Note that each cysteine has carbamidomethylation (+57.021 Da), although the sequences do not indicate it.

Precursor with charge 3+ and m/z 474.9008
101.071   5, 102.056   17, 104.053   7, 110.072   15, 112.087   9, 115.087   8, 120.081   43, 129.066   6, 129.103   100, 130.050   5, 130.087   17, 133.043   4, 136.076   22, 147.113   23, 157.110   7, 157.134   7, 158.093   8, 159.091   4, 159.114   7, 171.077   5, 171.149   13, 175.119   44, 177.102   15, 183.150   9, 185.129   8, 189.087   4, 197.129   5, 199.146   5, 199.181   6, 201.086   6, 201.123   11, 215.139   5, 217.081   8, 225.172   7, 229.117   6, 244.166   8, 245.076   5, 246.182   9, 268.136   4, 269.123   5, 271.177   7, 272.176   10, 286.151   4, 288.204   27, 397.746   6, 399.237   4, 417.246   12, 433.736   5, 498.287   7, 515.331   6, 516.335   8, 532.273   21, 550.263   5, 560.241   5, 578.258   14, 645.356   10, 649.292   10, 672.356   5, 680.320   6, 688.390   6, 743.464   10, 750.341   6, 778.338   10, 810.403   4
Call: ERYEAELDEIR
How sure: confident
Formula: C60H95N17O23 | Monoisotopic mass: 1421.6787 Da | Precursor mass error: +1.3 ppm | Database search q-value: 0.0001 | Source protein: Ketol-acid reductoisomerase, mitochondrial (ilv-2, P38674) | Organism: Neurospora crassa
Fragment assignments: y1 = 175.119, y2 = 288.204, y3 = 417.246, y4 = 532.273, y5 = 645.356, b2 = 286.151, b4 = 578.258, b5 = 649.292, b6 = 778.338, y1-H2O = 157.110, y1-NH3 = 158.093, y2-NH3 = 271.177, y3-H2O = 399.237, b2-NH3 = 269.123, b4-H2O = 560.241, a1 = 102.056, a4 = 550.263, a6 = 750.341, imm. R-NH3 = 112.087, imm. Y = 136.076

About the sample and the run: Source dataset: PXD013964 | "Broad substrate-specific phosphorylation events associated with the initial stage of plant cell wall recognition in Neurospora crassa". The sample is from Neurospora crassa. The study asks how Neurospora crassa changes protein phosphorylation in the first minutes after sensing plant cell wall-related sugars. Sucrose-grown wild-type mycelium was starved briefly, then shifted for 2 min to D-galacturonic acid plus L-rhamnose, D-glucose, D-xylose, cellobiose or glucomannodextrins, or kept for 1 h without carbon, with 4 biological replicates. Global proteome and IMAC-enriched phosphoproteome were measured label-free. Enzyme: trypsin. The measurements were made on Q Exactive.